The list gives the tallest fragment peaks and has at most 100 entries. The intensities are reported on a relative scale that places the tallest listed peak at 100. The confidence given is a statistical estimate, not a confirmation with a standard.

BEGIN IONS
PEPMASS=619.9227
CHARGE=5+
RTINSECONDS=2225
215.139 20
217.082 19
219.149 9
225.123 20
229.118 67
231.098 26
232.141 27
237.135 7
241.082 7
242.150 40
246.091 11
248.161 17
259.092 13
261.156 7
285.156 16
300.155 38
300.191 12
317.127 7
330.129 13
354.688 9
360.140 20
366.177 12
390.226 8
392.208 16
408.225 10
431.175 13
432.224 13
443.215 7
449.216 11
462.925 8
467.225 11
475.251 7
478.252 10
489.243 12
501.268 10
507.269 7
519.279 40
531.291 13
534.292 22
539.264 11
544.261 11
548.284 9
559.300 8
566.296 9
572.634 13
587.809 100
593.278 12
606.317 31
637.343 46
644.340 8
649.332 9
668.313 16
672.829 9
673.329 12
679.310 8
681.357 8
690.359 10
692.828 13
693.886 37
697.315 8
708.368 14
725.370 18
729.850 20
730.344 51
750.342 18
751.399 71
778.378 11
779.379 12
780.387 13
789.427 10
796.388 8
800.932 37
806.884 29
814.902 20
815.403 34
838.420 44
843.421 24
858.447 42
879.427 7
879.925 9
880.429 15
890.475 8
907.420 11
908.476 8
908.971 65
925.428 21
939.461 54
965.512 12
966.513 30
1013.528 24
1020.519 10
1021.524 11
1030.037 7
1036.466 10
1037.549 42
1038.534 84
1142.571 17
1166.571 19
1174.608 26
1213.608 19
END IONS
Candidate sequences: {"LQVEHTVTEEITDVDLVHAQIH[+57.0215]VAEGR": 0.85}
PTMs: carbamidomethylation on H22; Formula: C133H215N39O46; Share of listed intensity explained: 57%; Cleavages seen: 16 of 26; Protein match: Pyruvate carboxylase, mitochondrial (PC, P11498)
Explained peaks: int. IT (215.14), int. TD (217.08), b(2)-17 (225.12), int. VE (229.12), int. TE (231.10), y(2) (232.14), int. VH (237.14), int. EE-18 (241.08), b(2) (242.15), int. EE (259.09), int. VAE (300.16), int. DVD (330.13), b(6)^2+ (354.69), int. TEE (360.14), int. VEH (366.18), y(10)^3+ (392.21), int. TDVD (431.18), y(4) (432.22), int. DVDL (443.22), y(12)^3+ (462.93), int. VEHT (467.23), y(8)-17^2+ (475.25), y(13)^3+ (501.27), int. AQIH[+57.0215] (507.27), y(9)^2+ (519.28), y(5) (531.29), y(14)^3+ (534.29), y(15)^3+ (572.63), y(10)^2+ (587.81), y(16)^3+ (606.32), y(11)^2+ (637.34), b(6)-18 (690.36), y(12)^2+ (693.89), b(6) (708.37), y(6) (725.37), y(13)^2+ (751.40), b(7)-18 (789.43), y(14)^2+ (800.93), y(15)^2+ (858.45), b(8)-18 (890.48), y(16)^2+ (908.97), y(17)^2+ (965.51), y(8) (966.51), y(9) (1037.55), b(10) (1166.57), y(10) (1174.61)

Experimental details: Species sampled: Homo sapiens. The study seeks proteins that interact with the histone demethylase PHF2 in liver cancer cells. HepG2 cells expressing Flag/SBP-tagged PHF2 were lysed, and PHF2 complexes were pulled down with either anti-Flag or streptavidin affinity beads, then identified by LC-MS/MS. Sample conditions: strain: HepG2; material: cells; genotype: overexpression of Flag/SBP-tagged PHF2; extract: streptavidin affinity pull-down; treatment: bait: Flag/SBP-PHF2. The proteins were cleaved with trypsin. Which instrument and fragmentation? Q Exactive and HCD.